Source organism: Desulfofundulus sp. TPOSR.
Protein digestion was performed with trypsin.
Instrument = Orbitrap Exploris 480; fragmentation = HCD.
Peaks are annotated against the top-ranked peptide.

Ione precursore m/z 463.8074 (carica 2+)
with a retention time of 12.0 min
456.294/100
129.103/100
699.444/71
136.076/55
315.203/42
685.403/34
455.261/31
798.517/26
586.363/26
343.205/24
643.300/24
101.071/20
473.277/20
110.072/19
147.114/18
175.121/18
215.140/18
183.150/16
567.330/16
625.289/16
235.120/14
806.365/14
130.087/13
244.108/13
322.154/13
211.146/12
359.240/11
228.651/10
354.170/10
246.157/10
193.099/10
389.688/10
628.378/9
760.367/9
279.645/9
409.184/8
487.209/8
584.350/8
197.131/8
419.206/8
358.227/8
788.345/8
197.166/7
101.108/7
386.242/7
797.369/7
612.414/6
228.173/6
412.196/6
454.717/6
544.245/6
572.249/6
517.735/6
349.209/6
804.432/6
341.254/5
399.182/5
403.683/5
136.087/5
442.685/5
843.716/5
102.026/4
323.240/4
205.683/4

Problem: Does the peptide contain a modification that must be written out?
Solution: Nope.

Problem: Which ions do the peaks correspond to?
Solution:
147.114	y1 +K
315.203	y3 +PA
386.242	y4 +A
473.277	y5 +S
586.363	y6 +I
699.444	y7 +L
798.517	y8 +V
228.173	b2 +KV
341.254	b3 +L
612.414	b6 +ISA
129.103	y1-H2O
130.087	y1-NH3
455.261	y5-H2O
211.146	b2-NH3
323.240	b3-H2O
101.108	a1

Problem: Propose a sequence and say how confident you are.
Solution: KVLISAPAK - near certain, 99%

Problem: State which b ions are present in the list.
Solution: b2, b3 and b6.

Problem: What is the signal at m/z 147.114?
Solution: Assignment for m/z 147.114: y1, i.e. the last residue (K), charge 1+.

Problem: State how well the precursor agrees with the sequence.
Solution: Calculated m/z: 463.8053; error: +4.5 ppm.